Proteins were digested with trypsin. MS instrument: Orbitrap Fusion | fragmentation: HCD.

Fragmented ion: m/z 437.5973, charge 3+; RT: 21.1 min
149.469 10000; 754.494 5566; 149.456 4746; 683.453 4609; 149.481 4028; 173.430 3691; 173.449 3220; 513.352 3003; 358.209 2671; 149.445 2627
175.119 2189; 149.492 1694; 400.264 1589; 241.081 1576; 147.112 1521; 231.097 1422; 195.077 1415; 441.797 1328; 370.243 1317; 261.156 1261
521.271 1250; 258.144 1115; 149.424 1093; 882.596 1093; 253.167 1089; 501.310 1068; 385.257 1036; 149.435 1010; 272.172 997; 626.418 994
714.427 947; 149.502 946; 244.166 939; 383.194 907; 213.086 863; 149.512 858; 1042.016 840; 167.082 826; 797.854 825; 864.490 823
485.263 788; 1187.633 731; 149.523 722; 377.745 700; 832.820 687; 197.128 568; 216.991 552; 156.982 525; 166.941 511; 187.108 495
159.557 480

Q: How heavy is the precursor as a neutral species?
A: 1309.770 Da, obtained as 3 × (m/z − 1.00728).

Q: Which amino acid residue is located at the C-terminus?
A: Lysine, symbol K.

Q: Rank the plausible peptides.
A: EEGIKAGLIRPK, confident, 99%

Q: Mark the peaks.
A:
147.112,y1
231.097,a2
241.081,b2-H2O
244.166,y2
370.243,GIKA internal
377.745,y7(2+)
400.264,y3
441.797,y8(2+)
513.352,y4
683.453,y6
754.494,y7
882.596,y8

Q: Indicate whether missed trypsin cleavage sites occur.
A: Cleavage did not occur after K5; the total is 1.

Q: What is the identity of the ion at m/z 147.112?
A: The annotation at m/z 147.112 is y1, which stands for the last residue (K), charge 1+.

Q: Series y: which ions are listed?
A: y1, y2, y3, y4, y6, y7 and y8.